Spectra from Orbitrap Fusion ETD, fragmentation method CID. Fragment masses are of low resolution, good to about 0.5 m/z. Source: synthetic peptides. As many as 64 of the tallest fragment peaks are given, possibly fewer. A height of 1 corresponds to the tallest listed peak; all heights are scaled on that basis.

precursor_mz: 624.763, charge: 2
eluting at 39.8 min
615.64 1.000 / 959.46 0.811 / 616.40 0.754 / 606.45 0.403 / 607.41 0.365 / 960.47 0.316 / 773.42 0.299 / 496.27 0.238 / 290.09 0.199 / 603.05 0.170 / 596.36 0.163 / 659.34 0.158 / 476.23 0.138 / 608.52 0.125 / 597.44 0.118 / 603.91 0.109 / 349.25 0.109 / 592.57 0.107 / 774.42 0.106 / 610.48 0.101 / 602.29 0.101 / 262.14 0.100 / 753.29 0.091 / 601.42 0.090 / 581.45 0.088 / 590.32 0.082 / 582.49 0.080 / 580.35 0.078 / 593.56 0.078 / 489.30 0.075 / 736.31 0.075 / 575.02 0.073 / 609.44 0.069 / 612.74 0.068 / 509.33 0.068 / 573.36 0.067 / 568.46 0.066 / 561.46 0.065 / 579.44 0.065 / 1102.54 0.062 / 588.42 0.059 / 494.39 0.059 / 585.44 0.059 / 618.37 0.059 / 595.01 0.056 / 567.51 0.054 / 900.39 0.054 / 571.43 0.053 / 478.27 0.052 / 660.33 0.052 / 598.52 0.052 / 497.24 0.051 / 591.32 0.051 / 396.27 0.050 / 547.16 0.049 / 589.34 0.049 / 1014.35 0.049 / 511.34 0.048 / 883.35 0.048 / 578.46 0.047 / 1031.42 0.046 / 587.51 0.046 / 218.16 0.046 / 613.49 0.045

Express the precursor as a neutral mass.
1247.511 Da, where the mass equals 2 times (m/z − 1.00728).

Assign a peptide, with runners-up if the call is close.
C[Carbamidomethyl]EWNYFMAK
Reliability: very strong, 99%

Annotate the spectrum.
m/z 218.16: y2
m/z 262.14: a2
m/z 290.09: b2
m/z 349.25: y3
m/z 476.23: b3
m/z 478.27: y4-H2O
m/z 496.27: y4
m/z 497.24: y4 isotope
m/z 590.32: b4
m/z 615.64: p-H2O++
m/z 659.34: y5
m/z 660.33: y5 isotope
m/z 736.31: b5-NH3
m/z 753.29: b5
m/z 773.42: y6
m/z 774.42: y6 isotope
m/z 883.35: b6-NH3
m/z 900.39: b6
m/z 959.46: y7
m/z 960.47: y7 isotope
m/z 1014.35: b7-NH3
m/z 1031.42: b7
m/z 1102.54: b8

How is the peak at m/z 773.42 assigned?
The ion y6 accounts for m/z 773.42: the last 6 residues (NYFMAK), charge 1+.

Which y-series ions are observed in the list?
y2, y3, y4, y5, y6 and y7.

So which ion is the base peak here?
m/z 615.64: p-H2O++, the whole peptide after loss of water.